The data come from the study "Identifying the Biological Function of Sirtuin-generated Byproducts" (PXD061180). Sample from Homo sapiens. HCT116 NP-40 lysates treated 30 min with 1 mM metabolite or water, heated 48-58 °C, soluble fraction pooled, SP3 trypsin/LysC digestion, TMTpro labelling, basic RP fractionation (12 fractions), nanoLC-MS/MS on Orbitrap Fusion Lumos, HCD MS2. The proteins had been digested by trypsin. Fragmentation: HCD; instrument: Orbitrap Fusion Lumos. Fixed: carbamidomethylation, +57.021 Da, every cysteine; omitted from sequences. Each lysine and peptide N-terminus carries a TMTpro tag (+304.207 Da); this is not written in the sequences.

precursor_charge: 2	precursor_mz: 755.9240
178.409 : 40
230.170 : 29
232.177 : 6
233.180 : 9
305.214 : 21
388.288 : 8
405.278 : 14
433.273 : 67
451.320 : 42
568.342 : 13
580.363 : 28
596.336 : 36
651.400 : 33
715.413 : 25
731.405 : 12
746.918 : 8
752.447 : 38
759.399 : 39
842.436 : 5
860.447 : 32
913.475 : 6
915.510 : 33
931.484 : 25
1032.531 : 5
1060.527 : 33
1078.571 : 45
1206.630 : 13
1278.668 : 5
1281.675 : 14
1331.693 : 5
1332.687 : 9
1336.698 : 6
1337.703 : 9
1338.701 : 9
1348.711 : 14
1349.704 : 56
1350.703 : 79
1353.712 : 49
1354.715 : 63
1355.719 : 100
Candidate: QYYTAEK, probability 99%
Mass error: +0.7 ppm
Share of listed intensity explained: 49%
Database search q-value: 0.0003
From protein: SWI/SNF-related matrix-associated actin-dependent regulator of chromatin subfamily A containing DEAD/H box 1 (SMARCAD1, Q9H4L7)
Protein positions: 790-796
Taxon: Homo sapiens
Residues whose order the peaks leave open: none
What each peak is: 305.21 (intact tag); 405.28 (a1); 433.27 (b1); 451.32 (y1); 568.34 (a2); 580.36 (y2); 596.34 (b2); 651.40 (y3); 731.41 (a3); 746.92 (p-H2O^2); 752.45 (y4); 759.40 (b3); 842.44 (b4-H2O); 860.45 (b4); 913.48 (b5-H2O); 915.51 (y5); 931.48 (b5); 1032.53 (a6); 1060.53 (b6); 1078.57 (y6)